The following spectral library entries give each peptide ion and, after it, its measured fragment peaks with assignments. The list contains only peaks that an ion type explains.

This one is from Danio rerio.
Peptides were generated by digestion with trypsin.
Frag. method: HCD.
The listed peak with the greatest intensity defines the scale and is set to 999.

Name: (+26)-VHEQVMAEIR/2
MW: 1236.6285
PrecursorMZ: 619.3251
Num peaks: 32
158.093 19 y1-NH3
175.119 124 y1
235.156 556 a2
258.109 16 int(EQ)
263.151 246 b2
271.177 27 y2-NH3
288.204 212 y2
332.128 15 int(MAE)
339.166 13 int(EQV-H2O)
357.178 24 int(EQV)
364.199 20 a3
392.194 150 b3
417.249 13 y3
488.284 47 y4
492.258 16 a4
520.252 111 b4
556.781 28 y9²⁺
602.299 14 b5-NH3
610.321 19 prec-H2O²⁺
610.814 21 prec-NH3²⁺
718.393 152 y6
750.363 22 b6
821.400 20 b7
828.444 23 y7-H2O
829.426 55 y7-NH3
846.452 354 y7
922.447 30 a8
950.442 28 b8
957.484 65 y8-H2O
958.473 48 y8-NH3
975.495 999 y8
1112.555 58 y9
Confidence: 0.90